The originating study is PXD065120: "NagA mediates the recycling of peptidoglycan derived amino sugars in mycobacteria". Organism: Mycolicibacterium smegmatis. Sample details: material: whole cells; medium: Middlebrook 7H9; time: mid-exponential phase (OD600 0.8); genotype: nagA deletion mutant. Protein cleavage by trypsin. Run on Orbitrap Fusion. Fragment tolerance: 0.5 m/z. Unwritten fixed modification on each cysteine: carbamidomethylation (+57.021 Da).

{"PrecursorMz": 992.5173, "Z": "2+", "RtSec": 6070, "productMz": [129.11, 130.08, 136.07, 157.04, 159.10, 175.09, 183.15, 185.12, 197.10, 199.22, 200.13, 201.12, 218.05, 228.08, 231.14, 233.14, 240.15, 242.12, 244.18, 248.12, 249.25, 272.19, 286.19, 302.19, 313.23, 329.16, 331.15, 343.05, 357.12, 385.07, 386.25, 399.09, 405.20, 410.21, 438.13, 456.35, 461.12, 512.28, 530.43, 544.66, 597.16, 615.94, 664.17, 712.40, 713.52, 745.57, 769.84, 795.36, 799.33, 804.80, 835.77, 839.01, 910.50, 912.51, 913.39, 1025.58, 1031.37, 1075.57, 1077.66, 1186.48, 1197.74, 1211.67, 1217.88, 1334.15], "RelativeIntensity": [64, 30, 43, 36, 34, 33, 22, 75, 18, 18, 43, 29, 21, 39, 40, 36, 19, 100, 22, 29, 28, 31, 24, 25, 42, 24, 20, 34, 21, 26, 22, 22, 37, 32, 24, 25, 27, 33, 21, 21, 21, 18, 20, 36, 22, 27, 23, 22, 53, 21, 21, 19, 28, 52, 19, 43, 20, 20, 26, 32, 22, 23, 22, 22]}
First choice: LAGVDGPYSVLLSAETYTK
Confidence: 0.99
PTMs: none
Molecular formula: C90H142N20O30
Theoretical neutral mass: 1983.0201 Da
Mass error: -0.0 ppm
Explained intensity: 38%
Cleavages seen: 10 of 18
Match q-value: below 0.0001
Protein match: Type 1 encapsulin shell protein (MSMEG_5830, A0R4H0)
Protein's organism: Mycolicibacterium smegmatis
Order taken from the database: L1-A2, V4-D5, G6-Y8, S9-V10, A14-E15, T16-Y17, T18-K19
Assignments: {"y2": 248.12, "y4": 512.28, "y6": 712.40, "y7": 799.33, "y8": 912.51, "y9": 1025.58, "y11": 1211.67, "b2": 185.12, "b3": 242.12, "b5": 456.35, "y1-H2O": 129.11, "y2-NH3": 231.14, "a2": 157.04, "a4": 313.23, "Y immonium": 136.07, "y6 iso1": 713.52, "y8 iso1": 913.39}